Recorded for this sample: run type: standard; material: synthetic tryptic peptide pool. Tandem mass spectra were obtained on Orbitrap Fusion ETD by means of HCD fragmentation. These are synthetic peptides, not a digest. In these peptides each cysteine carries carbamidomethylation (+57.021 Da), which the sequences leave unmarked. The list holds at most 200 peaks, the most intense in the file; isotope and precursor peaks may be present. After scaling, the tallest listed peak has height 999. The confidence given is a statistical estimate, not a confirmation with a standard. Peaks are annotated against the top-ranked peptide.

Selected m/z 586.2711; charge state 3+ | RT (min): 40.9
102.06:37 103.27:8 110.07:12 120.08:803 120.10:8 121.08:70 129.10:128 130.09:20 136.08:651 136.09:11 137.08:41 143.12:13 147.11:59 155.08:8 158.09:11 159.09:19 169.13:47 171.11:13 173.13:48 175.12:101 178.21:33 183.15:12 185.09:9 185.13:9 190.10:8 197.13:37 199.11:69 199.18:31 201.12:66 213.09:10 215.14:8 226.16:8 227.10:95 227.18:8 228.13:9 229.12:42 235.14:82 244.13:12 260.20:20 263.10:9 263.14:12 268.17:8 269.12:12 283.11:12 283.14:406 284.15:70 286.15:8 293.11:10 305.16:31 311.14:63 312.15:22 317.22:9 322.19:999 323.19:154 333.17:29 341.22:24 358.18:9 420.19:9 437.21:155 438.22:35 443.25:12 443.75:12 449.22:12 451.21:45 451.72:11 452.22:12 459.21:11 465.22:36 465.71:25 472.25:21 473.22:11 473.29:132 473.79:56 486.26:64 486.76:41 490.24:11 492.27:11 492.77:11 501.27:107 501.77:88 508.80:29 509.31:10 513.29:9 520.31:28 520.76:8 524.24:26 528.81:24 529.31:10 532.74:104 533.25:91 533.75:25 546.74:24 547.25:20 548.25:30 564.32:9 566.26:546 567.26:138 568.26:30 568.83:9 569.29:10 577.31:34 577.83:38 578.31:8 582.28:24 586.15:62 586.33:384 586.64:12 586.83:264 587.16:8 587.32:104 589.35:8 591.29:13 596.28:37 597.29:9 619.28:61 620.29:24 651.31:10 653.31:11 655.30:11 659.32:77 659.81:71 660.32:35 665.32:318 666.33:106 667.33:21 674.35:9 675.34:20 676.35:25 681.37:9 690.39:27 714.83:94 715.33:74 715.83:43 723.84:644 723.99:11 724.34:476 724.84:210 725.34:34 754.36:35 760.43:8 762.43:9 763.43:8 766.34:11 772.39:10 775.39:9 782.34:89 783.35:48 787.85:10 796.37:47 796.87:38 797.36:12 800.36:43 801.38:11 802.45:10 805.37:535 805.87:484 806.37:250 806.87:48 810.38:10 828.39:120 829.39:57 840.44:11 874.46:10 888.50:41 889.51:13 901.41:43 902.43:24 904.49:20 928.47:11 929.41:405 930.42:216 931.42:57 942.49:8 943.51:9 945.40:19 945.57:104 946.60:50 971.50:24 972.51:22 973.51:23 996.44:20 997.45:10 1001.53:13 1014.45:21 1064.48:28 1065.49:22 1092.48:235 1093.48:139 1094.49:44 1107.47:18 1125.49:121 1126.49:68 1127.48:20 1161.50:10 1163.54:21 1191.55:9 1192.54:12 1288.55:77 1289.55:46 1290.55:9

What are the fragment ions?
m/z 175.12: y1 +R
m/z 322.19: y2 +F
m/z 437.21: y3 +D
m/z 566.26: y4 +E
m/z 665.32: y5 +V
m/z 333.17: y5^2+
m/z 828.39: y6 +Y
m/z 1014.45: y8 +GE
m/z 659.32: y10^2+ +RF
m/z 723.84: y11^2+ +E
m/z 805.37: y12^2+ +Y
m/z 311.14: b2 +FY
m/z 929.41: b7
m/z 465.22: b7^2+
m/z 1092.48: b8 +Y
m/z 546.74: b8^2+
m/z 1191.55: b9 +V
m/z 158.09: y1-NH3
m/z 305.16: y2-NH3
m/z 420.19: y3-NH3
m/z 548.25: y4-H2O
m/z 810.38: y6-H2O
m/z 996.44: y8-H2O
m/z 714.83: y11-H2O^2+
m/z 796.37: y12-H2O^2+
m/z 283.14: a2
m/z 901.41: a7
m/z 1064.48: a8
m/z 1163.54: a9
m/z 201.12: internal VE-CO
m/z 229.12: internal VE
m/z 235.14: internal YV-CO
m/z 263.10: internal DF
m/z 263.14: internal YV
m/z 286.15: internal ER
m/z 293.11: internal YE
m/z 449.22: internal YER
m/z 490.24: internal ERFG
m/z 596.28: internal YERF
m/z 102.06: immonium E
m/z 120.08: immonium F
m/z 136.08: immonium Y
m/z 121.08: immonium F isotope
m/z 137.08: immonium Y isotope
m/z 284.15: a2 isotope
m/z 323.19: y2 isotope
m/z 438.22: y3 isotope
m/z 465.71: b7^2+ isotope
m/z 547.25: b8^2+ isotope
m/z 567.26: y4 isotope
m/z 568.26: y4 2nd isotope
m/z 659.81: y10^2+ isotope
m/z 660.32: y10^2+ 2nd isotope
m/z 666.33: y5 isotope
m/z 667.33: y5 2nd isotope
m/z 715.33: y11-H2O^2+ isotope
m/z 715.83: y11-H2O^2+ 2nd isotope
m/z 724.34: y11^2+ isotope
m/z 724.84: y11^2+ 2nd isotope
m/z 725.34: y11^2+ 3rd isotope
m/z 796.87: y12-H2O^2+ isotope
m/z 797.36: y12-H2O^2+ 2nd isotope
m/z 805.87: y12^2+ isotope
m/z 806.37: y12^2+ 2nd isotope
m/z 806.87: y12^2+ 3rd isotope
m/z 829.39: y6 isotope
m/z 902.43: a7 isotope
m/z 930.42: b7 isotope
m/z 931.42: b7 2nd isotope
m/z 997.45: y8-H2O isotope
m/z 1065.49: a8 isotope
m/z 1093.48: b8 isotope
m/z 1094.49: b8 2nd isotope
m/z 1192.54: b9 isotope

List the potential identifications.
FYERFGEYVEDFR, 99%

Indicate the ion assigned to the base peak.
m/z 322.19 is assigned as y2, that is, the last 2 residues (FR), charge 1+.